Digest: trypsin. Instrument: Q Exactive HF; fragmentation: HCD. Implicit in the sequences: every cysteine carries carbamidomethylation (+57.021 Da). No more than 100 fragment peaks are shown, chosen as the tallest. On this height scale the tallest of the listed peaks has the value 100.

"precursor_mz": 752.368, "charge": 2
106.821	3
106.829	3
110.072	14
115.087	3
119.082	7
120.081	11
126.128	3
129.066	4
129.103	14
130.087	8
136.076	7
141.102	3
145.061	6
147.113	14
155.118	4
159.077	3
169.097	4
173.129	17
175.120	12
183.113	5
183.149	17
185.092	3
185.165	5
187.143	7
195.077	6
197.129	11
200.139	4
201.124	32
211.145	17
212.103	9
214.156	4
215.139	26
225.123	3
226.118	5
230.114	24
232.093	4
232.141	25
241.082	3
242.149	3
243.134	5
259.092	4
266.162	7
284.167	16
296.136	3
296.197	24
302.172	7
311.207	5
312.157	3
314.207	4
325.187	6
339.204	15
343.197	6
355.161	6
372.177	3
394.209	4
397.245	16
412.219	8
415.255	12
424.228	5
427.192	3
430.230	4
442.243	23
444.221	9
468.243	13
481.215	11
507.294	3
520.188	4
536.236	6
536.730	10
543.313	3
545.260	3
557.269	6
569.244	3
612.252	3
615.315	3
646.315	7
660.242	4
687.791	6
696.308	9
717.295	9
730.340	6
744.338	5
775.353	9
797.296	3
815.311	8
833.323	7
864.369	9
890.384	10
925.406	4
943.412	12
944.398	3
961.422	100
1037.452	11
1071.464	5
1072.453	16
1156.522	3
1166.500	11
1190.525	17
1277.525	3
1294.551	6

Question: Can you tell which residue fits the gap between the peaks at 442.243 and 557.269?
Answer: The gap comes to 115.026. The residue that fits is aspartate (D), residue mass 115.027.

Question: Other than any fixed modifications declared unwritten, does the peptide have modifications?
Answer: The answer is no.

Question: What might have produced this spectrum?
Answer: LSITQPFCDGTHK
ID confidence: 0.99
Other possibilities: -

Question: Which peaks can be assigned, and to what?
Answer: imm. H = 110.072, imm. F = 120.081, y1-H2O = 129.103, y1-NH3 = 130.087, y1 = 147.113, internal GT = 159.077, a2 = 173.129, b2-H2O = 183.113, internal IT-CO = 187.143, internal IT-H2O = 197.129, b2 = 201.124, internal TQ-H2O = 212.103, internal IT = 215.139, internal QP = 226.118, internal TQ = 230.114, y2-H2O = 266.162, internal GTH = 296.136, b3-H2O = 296.197, internal SIT = 302.172, b3 = 314.207, internal ITQ-H2O = 325.187, internal ITQ = 343.197, b4-H2O = 397.245, b4 = 415.255, y4-H2O = 424.228, internal SITQ = 430.230, y4 = 442.243, y8^2 = 481.215, internal PFCD = 520.188, y9-H2O^2 = 536.236, y9-NH3^2 = 536.730, b5 = 543.313, y5 = 557.269, y6 = 717.295, y7 = 864.369, y8-H2O = 943.412, y8-NH3 = 944.398, y8 = 961.422, y9-H2O = 1071.464, y9-NH3 = 1072.453, y10 = 1190.525

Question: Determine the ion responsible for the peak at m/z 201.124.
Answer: m/z 201.124: b2, the first 2 residues (LS), charge 1+.

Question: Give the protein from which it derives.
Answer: Iron-binding zinc finger CDGSH type domain-containing protein (cisd-3.2, Q9BKQ9, Caenorhabditis elegans), residues 65 to 77.

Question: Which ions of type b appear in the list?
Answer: b2, b3, b4 and b5.

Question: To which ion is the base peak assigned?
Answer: The peak at m/z 961.422 belongs to y8, i.e. the last 8 residues (PFCDGTHK), charge 1+.